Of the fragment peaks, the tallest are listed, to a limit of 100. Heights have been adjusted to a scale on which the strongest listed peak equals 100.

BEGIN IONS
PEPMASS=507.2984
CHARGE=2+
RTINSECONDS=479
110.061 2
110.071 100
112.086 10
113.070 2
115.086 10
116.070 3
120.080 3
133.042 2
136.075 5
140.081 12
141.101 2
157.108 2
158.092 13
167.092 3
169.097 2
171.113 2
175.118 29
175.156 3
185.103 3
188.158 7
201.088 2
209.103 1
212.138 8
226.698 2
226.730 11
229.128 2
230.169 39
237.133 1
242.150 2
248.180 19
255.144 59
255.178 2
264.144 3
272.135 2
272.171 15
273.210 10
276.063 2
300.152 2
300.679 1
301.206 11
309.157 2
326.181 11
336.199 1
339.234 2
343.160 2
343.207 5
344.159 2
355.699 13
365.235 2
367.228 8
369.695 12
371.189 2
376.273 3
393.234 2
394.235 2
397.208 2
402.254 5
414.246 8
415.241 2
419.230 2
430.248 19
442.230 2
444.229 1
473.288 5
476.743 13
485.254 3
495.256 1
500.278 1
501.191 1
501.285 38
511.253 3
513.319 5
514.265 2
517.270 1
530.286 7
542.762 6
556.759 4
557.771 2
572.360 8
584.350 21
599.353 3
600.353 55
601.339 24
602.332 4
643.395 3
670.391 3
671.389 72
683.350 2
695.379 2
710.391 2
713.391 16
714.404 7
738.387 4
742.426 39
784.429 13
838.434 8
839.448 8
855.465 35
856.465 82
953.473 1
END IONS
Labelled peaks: 175.118 [y1], 272.171 [y2], 343.207 [y3], 414.246 [y4], 584.350 [y6], 713.391 [y7], 301.206 [b1], 430.248 [b2], 501.285 [b3], 600.353 [b4], 671.389 [b5], 742.426 [b6], 157.108 [y1-H2O], 158.092 [y1-NH3], 255.144 [y2-NH3], 326.181 [y3-NH3], 695.379 [y7-H2O], 273.210 [a1], 402.254 [a2], 473.288 [a3], 572.360 [a4], 643.395 [a5], 141.101 [internal AP-CO], 169.097 [internal AP], 171.113 [internal AV], 201.088 [internal EA], 242.150 [internal AVA], 300.152 [internal EAV], 371.189 [internal EAVA], 112.086 [imm. R-NH3], 230.169 [cleaved tag], 714.404 [y7 isotope]
Call: [+229.1629]-AEAVAAPR - 0.99
Modifications: a TMT 6/10/11-plex tag on the N-terminus
Elemental formula: C41[13C]4H77N12[15N]O13
Precursor error: -4.5 ppm
Share of listed intensity explained: 50%
Bond coverage: 7 of 7
Neutral mass: 1012.582 Da

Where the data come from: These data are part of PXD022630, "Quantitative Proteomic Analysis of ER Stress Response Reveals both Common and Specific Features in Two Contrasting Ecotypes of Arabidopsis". The analysed material came from Arabidopsis thaliana. Experimental condition: material: whole seedlings. Enzyme used for proteolysis: trypsin. Fragmentation was carried out by HCD, with Q Exactive as the instrument.